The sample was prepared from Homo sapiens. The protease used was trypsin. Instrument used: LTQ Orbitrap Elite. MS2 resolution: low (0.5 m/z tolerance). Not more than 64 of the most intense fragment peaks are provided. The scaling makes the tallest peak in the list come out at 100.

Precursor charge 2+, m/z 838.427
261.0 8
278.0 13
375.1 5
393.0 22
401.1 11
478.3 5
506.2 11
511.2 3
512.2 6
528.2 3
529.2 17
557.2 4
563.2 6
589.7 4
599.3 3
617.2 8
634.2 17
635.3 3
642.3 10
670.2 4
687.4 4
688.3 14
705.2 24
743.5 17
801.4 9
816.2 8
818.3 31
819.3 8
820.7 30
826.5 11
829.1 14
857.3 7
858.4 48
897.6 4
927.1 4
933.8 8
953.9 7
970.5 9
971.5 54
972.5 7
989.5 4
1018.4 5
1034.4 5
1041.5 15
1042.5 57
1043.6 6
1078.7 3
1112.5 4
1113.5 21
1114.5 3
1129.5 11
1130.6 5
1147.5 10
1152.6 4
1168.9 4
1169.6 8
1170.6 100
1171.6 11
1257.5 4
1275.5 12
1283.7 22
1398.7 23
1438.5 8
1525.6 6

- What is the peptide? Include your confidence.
    NYDIGAALDTIQYSK[Label:2H(4)] - high, 99%

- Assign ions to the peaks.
  261.0 (b2-NH3) | 278.0 (b2) | 375.1 (b3-H2O) | 393.0 (b3) | 401.1 (y3) | 478.3 (a4) | 506.2 (b4) | 511.2 (y4-H2O) | 512.2 (y4-NH3) | 529.2 (y4) | 557.2 (y10++) | 563.2 (b5) | 617.2 (b6-NH3) | 634.2 (b6) | 635.3 (b6 M+1) | 642.3 (y5) | 687.4 (b7-H2O) | 688.3 (b7-NH3) | 705.2 (b7) | 743.5 (y6) | 801.4 (b8-NH3) | 818.3 (b8) | 819.3 (b8 M+1) | 829.1 (p-H2O++) | 858.4 (y7) | 971.5 (y8) | 972.5 (y8 M+1) | 1034.4 (b10) | 1042.5 (y9) | 1043.6 (y9 M+1) | 1113.5 (y10) | 1114.5 (y10 M+1) | 1129.5 (b11-H2O) | 1130.6 (b11-H2O M+1) | 1147.5 (b11) | 1152.6 (y11-H2O) | 1170.6 (y11) | 1171.6 (y11 M+1) | 1257.5 (b12-H2O) | 1275.5 (b12) | 1283.7 (y12) | 1398.7 (y13) | 1438.5 (b13) | 1525.6 (b14)